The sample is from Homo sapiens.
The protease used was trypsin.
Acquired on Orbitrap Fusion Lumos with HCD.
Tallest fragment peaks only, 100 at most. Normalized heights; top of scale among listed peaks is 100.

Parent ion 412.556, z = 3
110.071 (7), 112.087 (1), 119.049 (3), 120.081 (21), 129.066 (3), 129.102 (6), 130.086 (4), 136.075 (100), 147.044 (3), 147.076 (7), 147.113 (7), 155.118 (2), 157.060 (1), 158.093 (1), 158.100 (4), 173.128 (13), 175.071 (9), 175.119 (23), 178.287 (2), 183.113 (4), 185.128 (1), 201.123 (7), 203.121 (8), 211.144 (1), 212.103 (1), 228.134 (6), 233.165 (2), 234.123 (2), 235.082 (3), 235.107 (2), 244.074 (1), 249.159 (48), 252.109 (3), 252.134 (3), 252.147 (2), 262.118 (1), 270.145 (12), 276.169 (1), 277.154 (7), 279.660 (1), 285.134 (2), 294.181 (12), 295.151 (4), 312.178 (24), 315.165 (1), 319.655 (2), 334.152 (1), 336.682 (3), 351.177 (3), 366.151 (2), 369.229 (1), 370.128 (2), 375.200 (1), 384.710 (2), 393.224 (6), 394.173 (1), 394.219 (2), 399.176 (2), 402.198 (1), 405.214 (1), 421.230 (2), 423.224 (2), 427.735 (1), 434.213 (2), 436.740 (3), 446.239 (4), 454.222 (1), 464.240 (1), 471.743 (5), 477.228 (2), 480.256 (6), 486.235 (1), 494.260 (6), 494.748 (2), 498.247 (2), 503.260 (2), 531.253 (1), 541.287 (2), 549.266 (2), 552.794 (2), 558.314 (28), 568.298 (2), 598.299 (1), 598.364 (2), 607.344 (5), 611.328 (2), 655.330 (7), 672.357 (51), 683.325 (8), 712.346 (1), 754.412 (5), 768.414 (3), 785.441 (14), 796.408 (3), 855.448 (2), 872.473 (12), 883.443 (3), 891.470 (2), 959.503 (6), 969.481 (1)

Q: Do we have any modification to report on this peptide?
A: No, none to report.

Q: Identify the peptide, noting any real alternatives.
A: YLSSLNFVHR, 99%

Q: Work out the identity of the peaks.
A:
175.119  y1
312.178  y2
558.314  y4
279.660  y4²⁺
672.357  y5
336.682  y5²⁺
785.441  y6
393.224  y6²⁺
872.473  y7
436.740  y7²⁺
959.503  y8
480.256  y8²⁺
277.154  b2
158.093  y1-NH3
295.151  y2-NH3
394.219  y3-NH3
541.287  y4-NH3
655.330  y5-NH3
768.414  y6-NH3
384.710  y6-NH3²⁺
855.448  y7-NH3
427.735  y7-H2O²⁺
471.743  y8-NH3²⁺
249.159  a2
147.076  internal SS-CO
157.060  internal SS-H2O
173.128  internal LS-CO
175.071  internal SS
183.113  internal LS-H2O
201.123  internal LS
228.134  internal LN
234.123  internal NF-CO
262.118  internal NF
315.165  internal SLN
375.200  internal LNF
402.198  internal SSLN
498.247  internal NFVH
110.071  imm(H)
112.087  imm(R-NH3)
120.081  imm(F)
136.075  imm(Y)

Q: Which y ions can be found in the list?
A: y1, y2, y4, y5, y6, y7 and y8.

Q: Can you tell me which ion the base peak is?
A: The ion at m/z 136.075 is imm(Y), corresponding to the immonium ion of tyrosine.